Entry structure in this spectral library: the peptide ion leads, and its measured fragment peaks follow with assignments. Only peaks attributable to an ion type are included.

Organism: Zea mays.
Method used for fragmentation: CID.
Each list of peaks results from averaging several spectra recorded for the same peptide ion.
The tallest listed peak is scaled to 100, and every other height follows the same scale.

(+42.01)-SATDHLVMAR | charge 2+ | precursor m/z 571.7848
[354.136, 12] TDH internal
[363.702, 17] y6(2+)
[366.172, 8] DHL internal
[377.190, 29] y3
[399.142, 4] b4-H2O
[421.215, 14] y7(2+)
[449.200, 5] b8(2+)
[462.731, 10] y8-H2O(2+)
[465.243, 5] DHLV internal
[467.212, 7] TDHL internal
[471.738, 27] y8(2+)
[476.257, 75] y4
[507.256, 36] y9(2+)
[526.218, 24] a5
[536.203, 8] b5-H2O
[554.211, 58] b5
[562.772, 47] precursor-H2O(2+)
[589.340, 100] y5
[639.301, 7] a6
[649.281, 9] b6-H2O
[667.295, 47] b6
[709.370, 4] y6-NH3
[726.397, 80] y6
[766.363, 27] b7
[824.396, 9] y7-NH3
[841.423, 71] y7
[897.400, 8] b8
[942.468, 42] y8
[968.441, 7] b9
[1013.504, 14] y9
Confidence: confident, 99%